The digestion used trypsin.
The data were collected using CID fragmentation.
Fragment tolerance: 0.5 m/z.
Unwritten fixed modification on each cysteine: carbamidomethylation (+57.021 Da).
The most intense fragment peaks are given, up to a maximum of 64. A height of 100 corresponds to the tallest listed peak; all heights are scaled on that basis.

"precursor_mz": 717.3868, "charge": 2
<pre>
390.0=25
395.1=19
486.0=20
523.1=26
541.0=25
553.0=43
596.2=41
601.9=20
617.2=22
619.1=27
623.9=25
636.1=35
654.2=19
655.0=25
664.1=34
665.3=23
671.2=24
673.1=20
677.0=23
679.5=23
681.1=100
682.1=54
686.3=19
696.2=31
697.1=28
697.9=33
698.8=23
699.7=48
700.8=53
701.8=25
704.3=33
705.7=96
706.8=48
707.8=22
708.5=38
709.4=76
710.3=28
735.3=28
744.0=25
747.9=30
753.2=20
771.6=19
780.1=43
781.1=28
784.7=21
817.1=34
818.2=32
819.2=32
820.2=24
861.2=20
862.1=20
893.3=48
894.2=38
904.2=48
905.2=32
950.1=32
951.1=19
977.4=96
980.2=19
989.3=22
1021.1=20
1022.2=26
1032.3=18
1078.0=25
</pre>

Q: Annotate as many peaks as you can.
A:
390.0	y3
553.0	y4
681.1	y5
780.1	y6
893.3	y7
541.0	b5
654.2	b6
753.2	b7
395.1	b4-H2O
523.1	b5-H2O
735.3	b7-H2O
708.5	precursor-H2O++
682.1	y5 13C
781.1	y6 13C

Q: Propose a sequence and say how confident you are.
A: EGLLQLVQYNEK
Confidence: almost certain, 98%

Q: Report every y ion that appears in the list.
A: y3, y4, y5, y6 and y7.

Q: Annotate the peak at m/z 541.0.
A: At m/z 541.0 the ion is b5, which denotes the first 5 residues (EGLLQ), charge 1+.

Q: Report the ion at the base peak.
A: For m/z 681.1, the assignment is y5: the last 5 residues (QYNEK), charge 1+.

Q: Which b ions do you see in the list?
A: b5, b6 and b7.